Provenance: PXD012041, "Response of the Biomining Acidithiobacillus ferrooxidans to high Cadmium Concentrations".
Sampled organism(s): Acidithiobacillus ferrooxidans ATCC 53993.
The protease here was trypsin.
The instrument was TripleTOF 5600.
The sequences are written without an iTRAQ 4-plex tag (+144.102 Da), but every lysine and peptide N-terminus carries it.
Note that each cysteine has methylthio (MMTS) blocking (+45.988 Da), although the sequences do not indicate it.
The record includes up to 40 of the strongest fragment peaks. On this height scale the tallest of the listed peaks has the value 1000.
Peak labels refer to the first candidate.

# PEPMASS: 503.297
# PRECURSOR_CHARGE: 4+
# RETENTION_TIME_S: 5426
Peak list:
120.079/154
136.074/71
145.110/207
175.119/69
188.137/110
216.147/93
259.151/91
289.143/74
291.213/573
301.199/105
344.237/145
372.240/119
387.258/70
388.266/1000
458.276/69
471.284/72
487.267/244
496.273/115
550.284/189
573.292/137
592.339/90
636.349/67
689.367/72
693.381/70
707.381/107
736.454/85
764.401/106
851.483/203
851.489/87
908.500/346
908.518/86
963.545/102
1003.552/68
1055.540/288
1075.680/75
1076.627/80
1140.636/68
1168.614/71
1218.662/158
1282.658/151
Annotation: 388.266 is y2, 291.213 is y1, 908.500 is b6, 1055.540 is b7, 145.110 is whole tag, 1218.662 is b9-CH4SO, 120.079 is imm F, 1282.658 is b9, 216.147 is b1, 851.489 is b5, 736.454 is b4, 689.367 is b10-H2O++, 1168.614 is b8
Sequence: ATFKDGM[Oxidation]LNLQVPK - very strong
Elemental formula: C82[13C]9H152N21[15N]3O24S; Matched intensity: 54%; Bonds covered: 9 of 13; Protein's organism: Acidithiobacillus ferrooxidans; Observed mass: 2009.159 Da